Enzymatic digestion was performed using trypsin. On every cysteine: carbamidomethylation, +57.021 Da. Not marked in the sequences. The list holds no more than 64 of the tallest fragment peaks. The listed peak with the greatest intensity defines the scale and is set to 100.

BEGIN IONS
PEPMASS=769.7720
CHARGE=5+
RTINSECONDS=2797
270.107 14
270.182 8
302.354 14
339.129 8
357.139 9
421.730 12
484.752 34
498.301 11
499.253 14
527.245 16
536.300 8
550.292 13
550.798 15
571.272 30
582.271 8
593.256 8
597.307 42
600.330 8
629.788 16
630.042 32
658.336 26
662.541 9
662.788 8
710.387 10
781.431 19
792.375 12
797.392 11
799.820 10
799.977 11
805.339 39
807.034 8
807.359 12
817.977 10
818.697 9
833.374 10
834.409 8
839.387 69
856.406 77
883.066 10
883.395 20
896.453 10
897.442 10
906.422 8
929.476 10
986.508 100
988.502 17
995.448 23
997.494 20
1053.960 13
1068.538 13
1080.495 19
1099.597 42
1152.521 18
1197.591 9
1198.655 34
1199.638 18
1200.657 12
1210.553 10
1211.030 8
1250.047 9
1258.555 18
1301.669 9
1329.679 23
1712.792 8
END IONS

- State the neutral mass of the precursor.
  The calculation (m/z − 1.00728) × 5 returns 3843.824 Da.

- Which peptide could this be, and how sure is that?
  RVLECLASGIVMPDGSGIYDPCEKEATDAIGHLDR 99%

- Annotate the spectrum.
  986.508	b9+
856.406	y15++
839.387	y23+++
1099.597	b10+
597.307	y5+
484.752	b9-H2O++
1198.655	b11+
571.272	y15+++
658.336	b5+
995.448	y17++
1329.679	b12+
997.494	y9+
883.395	y24+++ iso1
781.431	y7+
1080.495	y19++
1258.555	y23++
1152.521	y21++
527.245	int PDGSGI
550.798	b10++ iso1
270.107	int PDG
499.253	y9++
1068.538	y10+
550.292	b10++
421.730	b7++
498.301	b4+
929.476	b8+
710.387	y6+
883.066	y24+++
896.453	y8+
1197.591	y11+
357.139	int PDGS
1250.047	y23-NH3++
807.034	y22+++
270.182	int GIV
1712.792	b32-H2O++
834.409	b16-H2O++

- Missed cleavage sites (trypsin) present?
  Missed sites: 2, after R1 and K24.

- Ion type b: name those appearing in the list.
  b4, b5, b7, b8, b9, b10, b11 and b12.

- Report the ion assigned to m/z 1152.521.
  The signal at m/z 1152.521 is annotated y21++: the last 21 residues (GSGIYDPCEKEATDAIGHLDR), charge 2+.

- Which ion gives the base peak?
  Assignment for m/z 986.508: b9+, i.e. the first 9 residues (RVLECLASG), charge 1+.